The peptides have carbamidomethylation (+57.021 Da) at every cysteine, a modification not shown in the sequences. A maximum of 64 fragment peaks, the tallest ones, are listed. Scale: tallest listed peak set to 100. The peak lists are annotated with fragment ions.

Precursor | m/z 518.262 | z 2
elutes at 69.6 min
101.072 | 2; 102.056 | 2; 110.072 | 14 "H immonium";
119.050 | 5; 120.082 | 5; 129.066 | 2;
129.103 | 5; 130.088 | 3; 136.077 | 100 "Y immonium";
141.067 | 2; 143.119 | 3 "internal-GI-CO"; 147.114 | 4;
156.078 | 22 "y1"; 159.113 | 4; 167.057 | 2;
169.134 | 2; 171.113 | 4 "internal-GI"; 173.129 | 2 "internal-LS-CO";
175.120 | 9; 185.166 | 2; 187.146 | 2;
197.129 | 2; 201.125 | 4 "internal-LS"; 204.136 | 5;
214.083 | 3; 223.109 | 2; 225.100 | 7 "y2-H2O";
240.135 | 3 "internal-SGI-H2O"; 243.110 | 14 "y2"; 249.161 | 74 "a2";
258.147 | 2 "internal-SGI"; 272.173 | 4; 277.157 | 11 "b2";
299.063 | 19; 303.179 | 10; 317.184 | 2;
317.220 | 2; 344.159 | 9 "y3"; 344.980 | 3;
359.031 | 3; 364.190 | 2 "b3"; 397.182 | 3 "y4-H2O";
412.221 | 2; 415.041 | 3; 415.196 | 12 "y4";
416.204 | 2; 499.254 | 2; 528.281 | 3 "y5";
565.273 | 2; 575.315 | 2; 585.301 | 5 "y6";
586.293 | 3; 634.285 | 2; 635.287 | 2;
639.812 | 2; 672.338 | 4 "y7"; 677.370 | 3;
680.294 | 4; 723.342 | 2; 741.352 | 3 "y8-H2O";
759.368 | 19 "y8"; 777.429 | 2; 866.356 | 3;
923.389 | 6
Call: YLSSGIATSH [0.99]
Modified residues: none; Chemical formula: C45H70N12O16; Theoretical neutral mass: 1034.5033 Da; Intensity explained: 69%; Cleavages seen: 8 of 9; Protein match: StAR-related lipid transfer protein 3 (STARD3, Q14849); Position in protein: 360-369; Stretches of unproven order: Y1-L2

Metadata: Sample source (organism): Homo sapiens. The sample: material: cell line. Fragmentation was carried out by HCD.